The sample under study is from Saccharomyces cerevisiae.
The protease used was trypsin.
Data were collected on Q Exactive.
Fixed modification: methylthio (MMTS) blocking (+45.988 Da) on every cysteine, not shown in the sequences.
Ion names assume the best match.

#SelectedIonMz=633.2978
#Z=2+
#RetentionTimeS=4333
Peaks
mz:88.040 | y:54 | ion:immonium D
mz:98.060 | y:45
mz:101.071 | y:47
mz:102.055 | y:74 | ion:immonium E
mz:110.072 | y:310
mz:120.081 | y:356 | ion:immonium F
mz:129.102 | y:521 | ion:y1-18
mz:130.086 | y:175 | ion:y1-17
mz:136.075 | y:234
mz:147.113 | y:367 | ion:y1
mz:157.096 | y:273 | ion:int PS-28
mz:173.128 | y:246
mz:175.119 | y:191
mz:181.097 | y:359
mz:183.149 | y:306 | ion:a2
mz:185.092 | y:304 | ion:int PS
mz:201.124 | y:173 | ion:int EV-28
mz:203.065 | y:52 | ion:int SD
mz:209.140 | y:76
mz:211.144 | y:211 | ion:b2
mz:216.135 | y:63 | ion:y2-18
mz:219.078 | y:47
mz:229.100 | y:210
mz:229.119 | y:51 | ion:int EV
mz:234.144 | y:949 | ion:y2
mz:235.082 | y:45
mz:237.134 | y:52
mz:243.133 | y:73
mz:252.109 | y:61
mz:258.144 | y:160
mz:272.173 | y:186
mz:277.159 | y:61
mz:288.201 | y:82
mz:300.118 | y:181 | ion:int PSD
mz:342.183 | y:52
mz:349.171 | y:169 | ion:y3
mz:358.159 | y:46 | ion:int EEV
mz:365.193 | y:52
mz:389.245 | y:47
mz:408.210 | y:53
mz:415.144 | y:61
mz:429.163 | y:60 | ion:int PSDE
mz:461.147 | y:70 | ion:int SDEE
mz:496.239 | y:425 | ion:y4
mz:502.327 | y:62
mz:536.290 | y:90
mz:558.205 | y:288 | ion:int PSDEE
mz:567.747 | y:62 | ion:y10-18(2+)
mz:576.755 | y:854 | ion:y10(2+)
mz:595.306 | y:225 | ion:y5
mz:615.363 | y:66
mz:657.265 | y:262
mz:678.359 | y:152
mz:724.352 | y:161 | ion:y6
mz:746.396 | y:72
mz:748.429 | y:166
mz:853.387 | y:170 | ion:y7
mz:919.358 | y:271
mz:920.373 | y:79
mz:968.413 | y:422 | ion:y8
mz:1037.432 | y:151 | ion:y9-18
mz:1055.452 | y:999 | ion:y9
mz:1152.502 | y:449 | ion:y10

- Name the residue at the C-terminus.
  It is lysine (K).

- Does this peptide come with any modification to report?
  No.

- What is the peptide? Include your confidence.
  IPSDEEVFDSK, high, 99%

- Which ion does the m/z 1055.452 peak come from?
  The peak at m/z 1055.452 belongs to y9, i.e. the last 9 residues (SDEEVFDSK), charge 1+.

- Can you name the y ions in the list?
  y1, y2, y3, y4, y5, y6, y7, y8, y9 and y10.

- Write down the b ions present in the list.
  b2.